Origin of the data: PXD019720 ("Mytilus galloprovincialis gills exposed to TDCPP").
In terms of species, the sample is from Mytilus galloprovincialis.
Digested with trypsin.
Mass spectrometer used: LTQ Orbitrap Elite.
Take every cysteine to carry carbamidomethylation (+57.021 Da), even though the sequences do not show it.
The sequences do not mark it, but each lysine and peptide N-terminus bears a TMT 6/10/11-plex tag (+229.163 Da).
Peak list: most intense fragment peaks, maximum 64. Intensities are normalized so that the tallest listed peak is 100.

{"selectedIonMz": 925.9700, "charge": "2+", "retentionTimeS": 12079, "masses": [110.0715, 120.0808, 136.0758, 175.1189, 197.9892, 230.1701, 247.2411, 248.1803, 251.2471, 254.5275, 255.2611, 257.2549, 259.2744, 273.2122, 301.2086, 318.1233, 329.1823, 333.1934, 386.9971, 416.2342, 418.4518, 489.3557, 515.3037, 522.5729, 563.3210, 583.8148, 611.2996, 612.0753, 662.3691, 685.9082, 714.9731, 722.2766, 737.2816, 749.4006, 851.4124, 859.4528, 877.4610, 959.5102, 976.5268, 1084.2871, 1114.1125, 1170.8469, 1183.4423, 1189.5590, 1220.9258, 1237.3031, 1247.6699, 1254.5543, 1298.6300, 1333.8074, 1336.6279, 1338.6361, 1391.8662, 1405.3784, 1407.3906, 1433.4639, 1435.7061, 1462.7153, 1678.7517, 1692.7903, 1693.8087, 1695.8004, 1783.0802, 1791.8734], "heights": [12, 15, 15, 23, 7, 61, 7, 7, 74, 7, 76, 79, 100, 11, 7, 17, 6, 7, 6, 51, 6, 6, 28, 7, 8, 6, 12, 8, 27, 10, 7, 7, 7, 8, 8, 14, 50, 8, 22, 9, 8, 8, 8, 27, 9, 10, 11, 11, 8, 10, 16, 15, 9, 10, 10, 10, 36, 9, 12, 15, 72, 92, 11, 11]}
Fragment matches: y1 +R = 175.1189, y4 +YLC = 611.2996, y9 = 1189.5590, y10 +F = 1336.6279, y11 +V = 1435.7061, b1 +A = 301.2086, b2 +D = 416.2342, b3 +V = 515.3037, b4 +F = 662.3691, b5 +S = 749.4006, b6 +Q = 877.4610, b7 +V = 976.5268, y2-NH3 = 318.1233, b6-H2O = 859.4528, b7-NH3 = 959.5102, a1 = 273.2122, immonium F = 120.0808, immonium Y = 136.0758, tag ion = 230.1701
Top candidate: ADVFSQVYTYLCR
Assignment confidence: secure
Alternatives: nothing close
Modifications: only the fixed ones | Calculated monoisotopic mass: 1849.9236 Da | Precursor mass error: +1.0 ppm | Share of listed intensity explained: 35% | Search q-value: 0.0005 | Protein: Adenylate kinase (MGAL_10B092028, A0A8B6H7L7) | Residues whose order the peaks leave open: Y8-T9, Y10-C12